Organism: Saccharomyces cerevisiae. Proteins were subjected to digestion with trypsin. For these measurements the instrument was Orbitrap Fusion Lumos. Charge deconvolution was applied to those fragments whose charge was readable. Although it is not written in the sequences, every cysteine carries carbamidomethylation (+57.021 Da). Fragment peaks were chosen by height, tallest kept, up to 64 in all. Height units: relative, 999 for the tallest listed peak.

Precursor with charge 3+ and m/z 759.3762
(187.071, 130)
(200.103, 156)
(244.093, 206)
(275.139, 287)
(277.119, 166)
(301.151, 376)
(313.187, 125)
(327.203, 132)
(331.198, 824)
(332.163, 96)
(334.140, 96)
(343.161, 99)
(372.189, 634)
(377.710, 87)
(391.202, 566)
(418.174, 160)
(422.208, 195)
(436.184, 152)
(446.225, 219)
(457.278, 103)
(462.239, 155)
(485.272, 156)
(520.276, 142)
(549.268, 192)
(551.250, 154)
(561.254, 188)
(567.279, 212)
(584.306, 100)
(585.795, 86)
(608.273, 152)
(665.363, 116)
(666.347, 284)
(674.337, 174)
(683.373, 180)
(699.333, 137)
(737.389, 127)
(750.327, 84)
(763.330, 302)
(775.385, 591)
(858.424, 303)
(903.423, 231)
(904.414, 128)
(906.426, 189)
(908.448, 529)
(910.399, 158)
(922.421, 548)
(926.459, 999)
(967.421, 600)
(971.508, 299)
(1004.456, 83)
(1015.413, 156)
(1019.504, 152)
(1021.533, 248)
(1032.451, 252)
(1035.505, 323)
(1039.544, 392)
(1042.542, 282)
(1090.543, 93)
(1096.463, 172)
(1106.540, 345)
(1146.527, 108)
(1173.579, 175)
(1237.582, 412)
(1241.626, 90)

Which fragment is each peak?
{"y(3) +PSK": 331.20, "y(4) +D": 446.23, "y(5) +D": 561.25, "y(6) +L": 674.34, "y(7) +T": 775.39, "y(8) +M[Oxidation]": 922.42, "y(9) +I": 1035.51, "y(10) +A": 1106.54, "y(11) +M": 1237.58, "b(6)": 584.31, "b(7) +V": 683.37, "b(10) +AGD": 926.46, "b(11) +I": 1039.54, "b(13) +MA": 1241.63, "y(3)-H2O": 313.19, "y(8)-CH4SO": 858.42, "y(8)-H2O": 904.41, "y(9)-CH4SO": 971.51, "y(10)-CH4SO": 1042.54, "y(11)-CH4SO": 1173.58, "b(6)-NH3": 567.28, "b(7)-H2O": 665.36, "b(7)-NH3": 666.35, "b(8)-NH3": 737.39, "b(10)-H2O": 908.45, "b(11)-H2O": 1021.53, "internal AGD": 244.09, "internal AIM[Oxidation]": 332.16, "internal PGST": 343.16}

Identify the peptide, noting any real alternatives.
QPGSTIVAGDIMAIM[Oxidation]TLDDPSK
Probability: 0.99
Runners-up: none close

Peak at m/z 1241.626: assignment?
m/z: 1241.626 | Ion: b(13) | Description: the first 13 residues (QPGSTIVAGDIMA), charge 1+